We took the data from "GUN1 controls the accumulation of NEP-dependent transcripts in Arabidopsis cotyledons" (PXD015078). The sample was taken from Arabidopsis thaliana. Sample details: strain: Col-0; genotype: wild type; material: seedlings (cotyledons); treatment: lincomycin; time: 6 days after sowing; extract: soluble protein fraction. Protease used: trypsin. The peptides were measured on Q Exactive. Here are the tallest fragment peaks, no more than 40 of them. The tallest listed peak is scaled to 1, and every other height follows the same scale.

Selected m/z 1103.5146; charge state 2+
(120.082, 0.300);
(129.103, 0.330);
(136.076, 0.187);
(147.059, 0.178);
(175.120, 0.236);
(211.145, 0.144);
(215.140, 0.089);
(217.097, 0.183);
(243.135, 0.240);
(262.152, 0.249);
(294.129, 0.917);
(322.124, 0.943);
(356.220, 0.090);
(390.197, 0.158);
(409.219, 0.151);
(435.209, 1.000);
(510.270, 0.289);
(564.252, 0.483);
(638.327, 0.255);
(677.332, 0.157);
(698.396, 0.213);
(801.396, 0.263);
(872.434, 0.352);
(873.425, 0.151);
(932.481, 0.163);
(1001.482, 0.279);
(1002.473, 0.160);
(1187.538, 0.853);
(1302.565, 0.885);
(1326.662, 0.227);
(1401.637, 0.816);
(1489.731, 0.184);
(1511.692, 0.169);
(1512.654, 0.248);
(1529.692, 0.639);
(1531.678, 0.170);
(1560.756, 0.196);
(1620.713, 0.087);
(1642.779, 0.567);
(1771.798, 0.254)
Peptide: C[Propionamide]FLELQVDGEEAYQTFSR
Probability correct: 0.75
Neutral mass: 2205.015 Da
Peak annotations:
175.120: y1
262.152: y2
409.219: y3
510.270: y4
638.327: y5
801.396: y6
872.434: y7
1001.482: y8
1187.538: y10
1302.565: y11
1401.637: y12
1529.692: y13
1642.779: y14
322.124: b2
435.209: b3
564.252: b4
677.332: b5
1511.692: y13-H2O
1512.654: y13-NH3
1002.473: b8-NH3
147.059: a1
294.129: a2
215.140: internal LE-CO
243.135: internal LE
356.220: internal LEL
120.082: immonium F
136.076: immonium Y